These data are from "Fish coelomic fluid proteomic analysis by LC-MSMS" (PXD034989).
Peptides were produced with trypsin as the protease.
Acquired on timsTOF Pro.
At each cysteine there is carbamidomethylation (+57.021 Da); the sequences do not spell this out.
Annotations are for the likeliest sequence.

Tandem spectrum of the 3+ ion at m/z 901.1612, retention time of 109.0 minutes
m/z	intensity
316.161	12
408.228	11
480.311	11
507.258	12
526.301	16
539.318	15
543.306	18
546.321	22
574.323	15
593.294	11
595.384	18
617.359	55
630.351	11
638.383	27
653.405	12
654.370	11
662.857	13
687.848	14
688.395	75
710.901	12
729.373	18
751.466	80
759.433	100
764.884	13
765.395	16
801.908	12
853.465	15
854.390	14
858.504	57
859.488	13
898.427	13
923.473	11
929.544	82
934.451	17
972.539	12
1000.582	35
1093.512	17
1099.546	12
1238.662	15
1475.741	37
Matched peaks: y5 at 546.32; y6 +A at 617.36; y7 +A at 688.40; y8 +A at 759.43; y9 +V at 858.50; y10 +A at 929.54; y11 +A at 1000.58; b6 at 595.38; b8 +GV at 751.47
Proposed peptide: ILPTAVGVPM[+15.9949]ELSLYTAAVAAASVNVK
ID confidence: 90%
Theoretical neutral mass: 2700.4772 Da
Mass error: -5.7 ppm
Matched intensity: 53%
Measured neutral mass: 2700.462 Da
Residues the ladder does not order: I1-V6, G7-V8, P9-T16, S23-K27